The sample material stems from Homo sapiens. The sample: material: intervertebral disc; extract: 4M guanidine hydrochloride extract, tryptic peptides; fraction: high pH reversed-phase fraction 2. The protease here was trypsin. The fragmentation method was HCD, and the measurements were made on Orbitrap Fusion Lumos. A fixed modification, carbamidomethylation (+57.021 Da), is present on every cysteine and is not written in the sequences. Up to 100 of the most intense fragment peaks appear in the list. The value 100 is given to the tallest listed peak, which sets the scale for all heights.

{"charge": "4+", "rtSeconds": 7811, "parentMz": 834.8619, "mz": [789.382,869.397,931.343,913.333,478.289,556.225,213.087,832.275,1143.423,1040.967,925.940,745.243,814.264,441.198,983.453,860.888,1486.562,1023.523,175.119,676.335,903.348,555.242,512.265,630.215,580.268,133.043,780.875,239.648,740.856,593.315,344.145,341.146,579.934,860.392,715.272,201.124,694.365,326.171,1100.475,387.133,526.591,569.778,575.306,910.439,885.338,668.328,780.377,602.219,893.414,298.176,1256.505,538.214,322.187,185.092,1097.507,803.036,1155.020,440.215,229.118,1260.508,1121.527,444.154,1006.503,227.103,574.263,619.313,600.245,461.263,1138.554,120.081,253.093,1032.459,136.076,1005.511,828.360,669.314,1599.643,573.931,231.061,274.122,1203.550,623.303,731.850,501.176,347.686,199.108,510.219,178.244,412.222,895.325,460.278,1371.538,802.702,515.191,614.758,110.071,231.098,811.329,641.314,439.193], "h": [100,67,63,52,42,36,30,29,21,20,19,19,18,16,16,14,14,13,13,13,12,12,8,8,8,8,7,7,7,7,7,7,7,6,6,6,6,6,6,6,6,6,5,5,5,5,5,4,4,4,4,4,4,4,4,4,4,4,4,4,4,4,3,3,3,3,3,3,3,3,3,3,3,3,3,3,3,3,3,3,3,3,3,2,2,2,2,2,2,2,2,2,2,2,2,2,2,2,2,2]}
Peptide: DDFDHDSVPDIDDICPENVDISETDFRR
Match probability: 99%
Runners-up: nothing close
Molecular formula: C139H206N38O56S
Monoisotopic mass: 3335.4161 Da
Intensity explained: 93%
Backbone bonds with an ion: 22 of 27
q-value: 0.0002
Taxon: Homo sapiens
Order not fixed by the main ion series: F3-H5, S22-E23, F26-R27
Matched peaks: y1 at 175.12 | y3 at 478.29 | y3++ at 239.65 | y4 at 593.32 | y5 at 694.37 | y5++ at 347.69 | y7 at 910.44 | y8 at 1023.52 | y8++ at 512.27 | y9 at 1138.55 | y9++ at 569.78 | y10++ at 619.31 | y11++ at 676.34 | y12++ at 740.86 | y13++ at 789.38 | y13+++ at 526.59 | y14++ at 869.40 | y14+++ at 579.93 | y15++ at 925.94 | y16++ at 983.45 | y17++ at 1040.97 | y18++ at 1097.51 | y19++ at 1155.02 | y20++ at 1203.55 | y20+++ at 802.70 | b2 at 231.06 | b5 at 630.22 | b6 at 745.24 | b7 at 832.28 | b8 at 931.34 | b10 at 1143.42 | b11 at 1256.51 | b12 at 1371.54 | b13 at 1486.56 | b14 at 1599.64 | y3-H2O at 460.28 | y3-NH3 at 461.26 | y4-H2O at 575.31 | y7-NH3 at 893.41 | y8-H2O at 1005.51 | y8-NH3 at 1006.50 | y9-NH3 at 1121.53 | y12-H2O++ at 731.85 | y13-H2O++ at 780.38 | y13-NH3++ at 780.88 | y14-H2O++ at 860.39 | y14-NH3++ at 860.89 | y17-NH3++ at 1032.46 | b7-H2O at 814.26 | b8-H2O at 913.33 | a5 at 602.22 | a8 at 903.35 | int(PD-CO) at 185.09 | int(PE-CO) at 199.11 | int(IS) at 201.12 | int(PD) at 213.09 | int(PE) at 227.10 | int(DI) at 229.12 | int(ET) at 231.10 | int(DH) at 253.09 | int(IC) at 274.12 | int(PDI) at 326.17 | int(PEN) at 341.15 | int(DID) at 344.15 | int(CPE) at 387.13 | int(HDSV) at 439.19 | int(PENV) at 440.22 | int(PDID) at 441.20 | int(CPEN) at 501.18 | int(DFDH) at 515.19 | int(PENVD) at 555.24 | int(PDIDD) at 556.23 | int(PENVDI) at 668.33 | int(PDIDDI) at 669.31 | Imm-H at 110.07 | Imm-F at 120.08 | Imm-C(cam) at 133.04 | y14+++ isotope at 580.27 | y20+++ isotope at 803.04